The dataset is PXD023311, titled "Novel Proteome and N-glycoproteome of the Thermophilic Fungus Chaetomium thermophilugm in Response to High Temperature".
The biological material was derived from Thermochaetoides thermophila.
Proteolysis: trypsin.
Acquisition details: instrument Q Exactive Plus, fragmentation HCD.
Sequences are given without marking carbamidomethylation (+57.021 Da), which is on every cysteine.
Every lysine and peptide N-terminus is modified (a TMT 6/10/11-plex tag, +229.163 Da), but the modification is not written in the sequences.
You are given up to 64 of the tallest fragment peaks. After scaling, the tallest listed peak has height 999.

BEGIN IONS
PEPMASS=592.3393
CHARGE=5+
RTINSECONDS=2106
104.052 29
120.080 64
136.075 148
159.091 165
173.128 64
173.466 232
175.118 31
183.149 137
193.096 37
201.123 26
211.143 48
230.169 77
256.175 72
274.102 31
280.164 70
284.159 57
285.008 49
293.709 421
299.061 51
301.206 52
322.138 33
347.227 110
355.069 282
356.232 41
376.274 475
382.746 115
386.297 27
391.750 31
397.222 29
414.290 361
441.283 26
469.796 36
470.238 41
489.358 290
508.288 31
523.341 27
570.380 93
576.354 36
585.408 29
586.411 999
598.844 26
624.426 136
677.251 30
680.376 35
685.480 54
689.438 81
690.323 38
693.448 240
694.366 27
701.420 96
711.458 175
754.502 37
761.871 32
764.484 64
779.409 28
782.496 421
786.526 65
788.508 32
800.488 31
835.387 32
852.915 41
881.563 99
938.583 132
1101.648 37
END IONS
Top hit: AIPLSAVGYTGDSNPLWSITVPLK
Reliability: 99%
Elemental formula: C132[13C]8H223N29[15N]2O38 | Theoretical neutral mass: 2956.6679 Da | Precursor mass error: -2.6 ppm | Matched intensity: 70% | Bond coverage: 13 of 23 | Order not shown by the fragments: P3-L4, T10-I19
What each peak is: Imm-Y 136.075 | Imm-W 159.091 | int LS-28 173.128 | int IP-28 183.149 | int LS 201.123 | int IP 211.143 | whole tag 230.169 | int TGD 274.102 | y3^2+ 293.709 | b1 301.206 | int GYT 322.138 | y1 376.274 | a2 386.297 | int PLW 397.222 | b2 414.290 | y2 489.358 | y3 586.411 | b4 624.426 | y4 685.480 | b5-18 693.448 | b5 711.458 | a6 754.502 | b6-18 764.484 | b6 782.496 | y5 786.526 | b7 881.563 | b8 938.583 | b9 1101.648